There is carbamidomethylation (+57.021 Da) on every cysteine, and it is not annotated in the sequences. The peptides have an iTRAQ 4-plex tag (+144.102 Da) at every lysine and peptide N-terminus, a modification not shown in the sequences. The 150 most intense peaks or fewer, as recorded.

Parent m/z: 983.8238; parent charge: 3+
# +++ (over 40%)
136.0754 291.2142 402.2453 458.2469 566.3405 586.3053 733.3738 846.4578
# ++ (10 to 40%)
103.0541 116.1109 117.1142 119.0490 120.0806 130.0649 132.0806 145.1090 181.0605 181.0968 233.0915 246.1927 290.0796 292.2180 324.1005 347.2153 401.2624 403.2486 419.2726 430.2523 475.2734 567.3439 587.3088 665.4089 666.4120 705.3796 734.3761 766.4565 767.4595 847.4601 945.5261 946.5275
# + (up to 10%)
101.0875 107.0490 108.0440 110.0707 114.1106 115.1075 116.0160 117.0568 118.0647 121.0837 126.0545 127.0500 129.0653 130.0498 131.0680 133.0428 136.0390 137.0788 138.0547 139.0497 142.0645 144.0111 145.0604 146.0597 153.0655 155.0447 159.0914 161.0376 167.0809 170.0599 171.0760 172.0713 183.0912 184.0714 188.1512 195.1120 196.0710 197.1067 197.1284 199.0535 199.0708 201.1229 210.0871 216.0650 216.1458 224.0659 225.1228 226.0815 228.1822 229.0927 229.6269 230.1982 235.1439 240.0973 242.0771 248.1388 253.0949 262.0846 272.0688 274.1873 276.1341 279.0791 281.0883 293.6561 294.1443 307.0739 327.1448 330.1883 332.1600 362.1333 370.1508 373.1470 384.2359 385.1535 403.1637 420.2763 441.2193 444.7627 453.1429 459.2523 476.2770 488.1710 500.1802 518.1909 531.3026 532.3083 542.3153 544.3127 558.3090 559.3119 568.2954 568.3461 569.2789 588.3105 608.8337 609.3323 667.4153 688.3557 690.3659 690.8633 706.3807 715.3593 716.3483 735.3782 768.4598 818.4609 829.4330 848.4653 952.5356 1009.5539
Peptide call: ANQQFLVYCEIDGSGNGWTVFQK
Reliability: very strong
Not ruled out: n/a
PTMs: only the fixed ones
Precursor error: +4.2 ppm
Explained intensity: 77%
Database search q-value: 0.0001
Protein's organism: Homo sapiens
Measured neutral mass: 2948.450 Da
Ion assignments: 566.3405 [y3] | 291.2142 [y1] | 733.3738 [b5] | 586.3053 [b4] | 402.2453 [y2-NH3] | 136.0754 [immonium Y] | 458.2469 [b3] | 846.4578 [b6] | 120.0806 [immonium F] | 665.4089 [y4] | 766.4565 [y5] | 734.3761 [b5 isotope] | 567.3439 [y3 isotope] | 401.2624 [y2-H2O] | 847.4601 [b6 isotope] | 116.1109 [tag reporter] | 587.3088 [b4 isotope] | 419.2726 [y2] | 767.4595 [y5 isotope] | 945.5261 [b7] | 666.4120 [y4 isotope] | 145.1090 [cleaved tag] | 705.3796 [a5] | 403.2486 [y2-NH3 isotope] | 117.1142 [tag reporter] | 290.0796 [internal-CE] | 430.2523 [a3] | 946.5275 [b7 isotope] | 324.1005 [internal-YC] | 292.2180 [y1 isotope] | 459.2523 [b3 isotope] | 159.0914 [immonium W] | 330.1883 [b2] | 569.2789 [b4-NH3] | 453.1429 [internal-YCE] | 735.3782 [b5 2nd isotope] | 403.1637 [internal-CEI] | 558.3090 [a4] | 216.1458 [b1] | 115.1075 [tag reporter] | 127.0500 [internal-GS-H2O] | 133.0428 [immonium C(cam)] | 848.4653 [b6 2nd isotope] | 818.4609 [a6] | 248.1388 [internal-QF-CO] | 716.3483 [b5-NH3] | 706.3807 [a5 isotope] | 568.3461 [y3 2nd isotope] | 137.0788 [immonium Y isotope] | 441.2193 [b3-NH3] | 588.3105 [b4 2nd isotope] | 262.0846 [internal-CE-CO] | 188.1512 [a1] | 114.1106 [tag reporter] | 568.2954 [b4-H2O] | 768.4598 [y5 2nd isotope] | 829.4330 [b6-NH3] | 274.1873 [y1-NH3] | 172.0713 [internal-GN] | 1009.5539 [y7] | 667.4153 [y4 2nd isotope] | 715.3593 [b5-H2O] | 518.1909 [internal-CEID] | 121.0837 [immonium F isotope] | 145.0604 [internal-GS] | 229.0927 [internal-GNG] | 272.0688 [internal-CE-H2O] | 420.2763 [y2 isotope] | 276.1341 [internal-QF] | 559.3119 [a4 isotope] | 201.1229 [internal-TV] | 385.1535 [internal-CEI-H2O] | 952.5356 [y6]

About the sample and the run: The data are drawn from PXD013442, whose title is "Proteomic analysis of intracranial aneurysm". The sample analysed here came from Homo sapiens. Proteins were cut into peptides with trypsin. Spectra were acquired by HCD fragmentation; the instrument was LTQ Orbitrap.